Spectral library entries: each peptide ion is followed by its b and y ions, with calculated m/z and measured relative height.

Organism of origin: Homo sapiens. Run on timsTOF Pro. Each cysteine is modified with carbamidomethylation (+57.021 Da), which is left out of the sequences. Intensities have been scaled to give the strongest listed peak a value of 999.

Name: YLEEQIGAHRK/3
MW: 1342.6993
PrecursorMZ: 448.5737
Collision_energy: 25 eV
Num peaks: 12
277.155 846 b2+
341.211 206 y6++
405.241 406 y7++
440.273 366 y3+
469.762 606 y8++
511.310 553 y4+
534.283 766 y9++
568.331 999 y5+
590.825 739 y10++
663.298 460 b5+
681.415 599 y6+
809.474 879 y7+

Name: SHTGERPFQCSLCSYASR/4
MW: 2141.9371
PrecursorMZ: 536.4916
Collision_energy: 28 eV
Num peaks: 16
225.098 563 b2+
326.146 327 b3+
333.188 406 y3+
456.720 999 b8++
496.251 860 y4+
520.749 642 b9++
583.283 720 y5+
600.764 739 b10++
644.280 339 b11++
668.311 182 b6+
743.314 454 y6+
816.375 472 y13++
856.398 563 y7+
912.432 297 b8+
943.430 279 y8+
1040.491 266 b9+

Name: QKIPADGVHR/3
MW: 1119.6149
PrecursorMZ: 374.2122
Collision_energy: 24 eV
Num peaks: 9
312.178 765 y2+
370.245 812 b3+
376.196 990 y7++
411.246 187 y3+
467.298 943 b4+
468.268 635 y4+
583.295 999 y5+
654.332 373 y6+
751.385 327 y7+

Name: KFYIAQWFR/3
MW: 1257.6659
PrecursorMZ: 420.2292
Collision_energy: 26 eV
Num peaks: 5
322.187 596 y2+
439.234 941 b3+
508.267 903 y3+
552.318 682 b4+
636.325 999 y4+

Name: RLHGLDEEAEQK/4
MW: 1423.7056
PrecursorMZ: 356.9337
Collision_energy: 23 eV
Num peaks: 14
270.192 434 b2+
275.171 608 y2+
289.182 528 b5++
346.696 999 b6++
404.214 203 y3+
407.251 673 b3+
411.217 760 b7++
464.273 861 b4+
475.251 536 y4+
475.738 608 b8++
577.357 326 b5+
604.294 492 y5+
692.384 622 b6+
821.426 290 b7+

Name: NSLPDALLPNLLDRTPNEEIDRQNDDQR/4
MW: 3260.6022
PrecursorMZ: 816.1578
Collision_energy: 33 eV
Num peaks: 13
202.082 581 b2+
303.178 445 y2+
315.166 869 b3+
324.141 630 y5++
412.219 534 b4+
466.221 746 y7++
644.797 547 y10++
711.367 575 b7+
814.867 999 y13++
943.441 698 y15++
987.518 513 b18++
1148.631 226 b11+
1332.670 595 y22++

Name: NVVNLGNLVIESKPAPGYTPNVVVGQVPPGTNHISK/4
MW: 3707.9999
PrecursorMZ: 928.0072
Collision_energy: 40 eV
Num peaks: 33
214.119 746 b2+
313.187 360 b3+
427.230 63 b4+
475.756 999 y9++
484.288 253 y4+
525.291 588 y10++
540.314 683 b5+
597.336 449 b6+
598.331 209 y5+
667.365 126 y13++
711.378 386 b7+
756.400 405 y7+
824.462 474 b8+
853.453 341 y8+
871.981 145 y17++
923.531 430 b9+
933.510 607 b18++
950.505 557 y9+
984.033 607 b19++
1032.547 240 y20++
1032.560 594 b20++
1049.574 70 y10+
1089.581 538 b21++
1139.115 443 b22++
1165.119 461 y23++
1165.658 70 b11+
1177.632 228 y11+
1234.654 348 y12+
1252.690 386 b12+
1272.682 240 y25++
1333.722 126 y13+
1337.203 557 y26++
1432.791 291 y14+

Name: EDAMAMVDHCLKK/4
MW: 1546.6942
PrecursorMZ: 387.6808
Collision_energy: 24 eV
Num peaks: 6
245.077 451 b2+
316.114 999 b3+
400.708 364 y6++
450.242 446 y7++
548.323 328 y4+
685.381 46 y5+